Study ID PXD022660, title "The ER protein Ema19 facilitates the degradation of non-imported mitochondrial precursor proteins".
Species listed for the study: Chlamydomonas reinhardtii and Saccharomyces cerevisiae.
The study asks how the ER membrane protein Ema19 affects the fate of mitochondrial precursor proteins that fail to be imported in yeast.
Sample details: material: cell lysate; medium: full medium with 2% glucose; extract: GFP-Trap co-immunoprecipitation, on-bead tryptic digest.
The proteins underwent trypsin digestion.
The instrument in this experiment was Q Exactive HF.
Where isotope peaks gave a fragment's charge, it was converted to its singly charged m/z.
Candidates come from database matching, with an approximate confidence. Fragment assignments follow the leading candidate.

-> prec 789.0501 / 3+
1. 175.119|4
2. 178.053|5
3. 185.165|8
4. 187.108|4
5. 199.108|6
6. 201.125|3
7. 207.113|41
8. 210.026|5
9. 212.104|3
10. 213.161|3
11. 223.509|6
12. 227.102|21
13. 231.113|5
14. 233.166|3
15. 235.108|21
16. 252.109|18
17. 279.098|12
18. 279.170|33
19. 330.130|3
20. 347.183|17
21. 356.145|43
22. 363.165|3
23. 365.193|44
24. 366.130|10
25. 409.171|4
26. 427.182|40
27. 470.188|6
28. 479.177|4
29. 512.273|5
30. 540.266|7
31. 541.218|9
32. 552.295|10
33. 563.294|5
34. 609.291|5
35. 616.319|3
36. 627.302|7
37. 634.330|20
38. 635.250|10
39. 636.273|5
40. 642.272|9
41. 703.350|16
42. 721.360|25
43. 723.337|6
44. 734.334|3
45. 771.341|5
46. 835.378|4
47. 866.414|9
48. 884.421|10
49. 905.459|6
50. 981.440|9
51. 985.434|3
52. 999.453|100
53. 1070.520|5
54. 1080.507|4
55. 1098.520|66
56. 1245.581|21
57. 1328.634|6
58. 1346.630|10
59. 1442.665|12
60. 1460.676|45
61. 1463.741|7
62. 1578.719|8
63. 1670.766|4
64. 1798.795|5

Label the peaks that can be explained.
199.108 [internal-PT] | 201.125 [internal-IS] | 207.113 [internal-SF-28] | 212.104 [internal-NP] | 227.102 [internal-PE] | 235.108 [internal-SF] | 252.109 [b2] | 279.098 [internal-YD] | 279.170 [y2] | 330.130 [internal-EEA] | 347.183 [b3-18] | 356.145 [internal-PEE] | 363.165 [internal-FTN] | 365.193 [b3] | 366.130 [internal-SYD] | 427.182 [internal-PEEA] | 470.188 [internal-NPEE] | 540.266 [internal-PEEAI] | 563.294 [b5] | 616.319 [b6-18] | 627.302 [internal-PEEAIS] | 634.330 [b6] | 703.350 [b7-18] | 721.360 [b7] | 835.378 [b15-17^2] | 866.414 [b8-18] | 884.421 [b8] | 905.459 [y8] | 981.440 [b9-18] | 999.453 [b9] | 1070.520 [a10] | 1080.507 [b10-18] | 1098.520 [b10] | 1245.581 [b11] | 1328.634 [b12-18] | 1346.630 [b12] | 1442.665 [b13-18] | 1460.676 [b13] | 1798.795 [b16-17]

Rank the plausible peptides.
HNIPTASYDVFTNPEEAISFL
Estimated confidence: secure, 99%

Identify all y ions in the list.
y2 and y8.

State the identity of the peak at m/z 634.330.
Peak m/z 634.330 -> b6: the first 6 residues (HNIPTA), charge 1+.